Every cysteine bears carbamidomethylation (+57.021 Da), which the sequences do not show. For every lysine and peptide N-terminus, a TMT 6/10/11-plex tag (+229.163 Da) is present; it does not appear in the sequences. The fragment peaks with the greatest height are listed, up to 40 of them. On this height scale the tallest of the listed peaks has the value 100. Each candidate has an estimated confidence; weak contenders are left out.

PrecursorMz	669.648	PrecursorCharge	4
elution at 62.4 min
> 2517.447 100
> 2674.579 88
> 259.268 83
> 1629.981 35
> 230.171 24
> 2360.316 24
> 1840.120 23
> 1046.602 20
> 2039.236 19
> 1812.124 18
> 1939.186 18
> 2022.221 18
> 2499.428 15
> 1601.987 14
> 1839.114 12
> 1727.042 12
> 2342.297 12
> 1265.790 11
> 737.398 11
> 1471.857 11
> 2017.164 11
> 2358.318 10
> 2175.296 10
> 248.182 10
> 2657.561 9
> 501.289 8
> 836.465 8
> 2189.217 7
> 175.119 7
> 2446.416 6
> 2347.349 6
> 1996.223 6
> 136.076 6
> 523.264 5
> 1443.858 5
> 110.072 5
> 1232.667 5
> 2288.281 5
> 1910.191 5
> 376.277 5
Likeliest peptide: VGDKVEKGEPLVTLYANR (prob. 99%)
Modifications: only the fixed ones
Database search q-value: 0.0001
Species: Bacillus subtilis
Observed mass: 2674.563 Da
Fragment assignments:
> 2517.447 100 (none)
> 2674.579 88 (none)
> 259.268 83 (none)
> 1629.981 35 (b9+)
> 230.171 24 (intact tag)
> 2360.316 24 (none)
> 1840.120 23 (b11+)
> 1046.602 20 (y9+)
> 2039.236 19 (none)
> 1812.124 18 (a11+)
> 1939.186 18 (b12+)
> 2022.221 18 (b13-H2O+)
> 2499.428 15 (none)
> 1601.987 14 (a9+)
> 1839.114 12 (none)
> 1727.042 12 (b10+)
> 2342.297 12 (none)
> 1265.790 11 (none)
> 737.398 11 (y6+)
> 1471.857 11 (none)
> 2017.164 11 (none)
> 2358.318 10 (none)
> 2175.296 10 (y15+)
> 248.182 10 (none)
> 2657.561 9 (none)
> 501.289 8 (b3+)
> 836.465 8 (y7+)
> 2189.217 7 (none)
> 175.119 7 (y1+)
> 2446.416 6 (none)
> 2347.349 6 (y17+)
> 1996.223 6 (none)
> 136.076 6 (imm. Y)
> 523.264 5 (y4+)
> 1443.858 5 (none)
> 110.072 5 (none)
> 1232.667 5 (y11+)
> 2288.281 5 (none)
> 1910.191 5 (none)
> 376.277 5 (none)

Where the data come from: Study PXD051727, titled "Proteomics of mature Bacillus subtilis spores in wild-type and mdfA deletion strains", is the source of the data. Species sampled: Bacillus subtilis PY79. Spores lysed in 8 M urea, reduced with TCEP, alkylated with chloroacetamide, digested with LysC and trypsin, C18 desalted, TMT10plex labelled, high-pH reversed-phase fractionated into 8 fractions; nano-UPLC C18 with Orbitrap Fusion Lumos HCD data-dependent acquisition. The sample: strain: PY79; material: mature spores; extract: high pH reversed-phase peptide fraction; fraction: 6. Digested with trypsin.